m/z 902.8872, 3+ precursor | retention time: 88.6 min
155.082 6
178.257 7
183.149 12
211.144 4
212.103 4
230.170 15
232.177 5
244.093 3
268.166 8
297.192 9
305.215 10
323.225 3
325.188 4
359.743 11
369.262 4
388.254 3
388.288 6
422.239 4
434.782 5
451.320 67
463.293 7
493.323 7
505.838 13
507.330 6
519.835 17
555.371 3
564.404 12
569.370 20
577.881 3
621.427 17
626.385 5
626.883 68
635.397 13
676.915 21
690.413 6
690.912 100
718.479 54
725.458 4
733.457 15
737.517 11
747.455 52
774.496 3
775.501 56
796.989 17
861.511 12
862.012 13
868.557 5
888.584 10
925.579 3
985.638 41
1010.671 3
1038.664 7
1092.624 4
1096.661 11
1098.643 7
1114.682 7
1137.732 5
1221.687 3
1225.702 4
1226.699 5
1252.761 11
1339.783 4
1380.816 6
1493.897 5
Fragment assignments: y1 +K[+304.2071] at 451.32, y2 +I at 564.40, y3 +G at 621.43, y4 +P at 718.48, y4 2+ at 359.74, y5 +G at 775.50, y5 2+ at 388.25, y6 +L at 888.58, y7 +P at 985.64, y7 2+ at 493.32, y8 +E at 1114.68, b1 +[+304.2071]-K[+304.2071] at 737.52, b1 2+ at 369.26, b2 +M at 868.56, b2 2+ at 434.78, b3 +G at 925.58, b3 2+ at 463.29, b4 +L at 1038.66, b4 2+ at 519.84, b5 +V at 1137.73, b5 2+ at 569.37, b6 +D at 1252.76, b6 2+ at 626.88, b7 +Q at 1380.82, b7 2+ at 690.91, b8 +L at 1493.90, b8 2+ at 747.46, b9 2+ +V at 796.99, b10 2+ +E at 861.51, y8-H2O at 1096.66, a4 at 1010.67, internal GP at 155.08, internal PL-CO at 183.15, internal PL at 211.14, internal GPG at 212.10, internal DQ at 244.09, internal PLG at 268.17, internal LGPG at 325.19, internal PLGPG at 422.24, tag ion at 305.22, b10 2+ iso1 at 862.01
Best candidate: [+304.2071]-K[+304.2071]MGLVDQLVEPLGPGIK[+304.2071]
ID confidence: secure, 99%
Mods: a TMTpro tag on the N-terminus, a TMTpro tag on K1 and a TMTpro tag on K17; Molecular formula: C105[13C]21H215N23[15N]6O32S; Monoisotopic mass: 2705.6335 Da; Error: +2.3 ppm; Backbone bonds with an ion: 16 of 16; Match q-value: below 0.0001; Observed mass: 2705.640 Da; Stretches of unproven order: none

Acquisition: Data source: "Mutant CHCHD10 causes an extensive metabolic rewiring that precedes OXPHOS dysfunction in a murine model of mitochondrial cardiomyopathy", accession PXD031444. The origin of the sample is Mus musculus. Recorded for this sample: material: heart. Proteins were proteolysed with trypsin. Acquired on Orbitrap Fusion Lumos with HCD.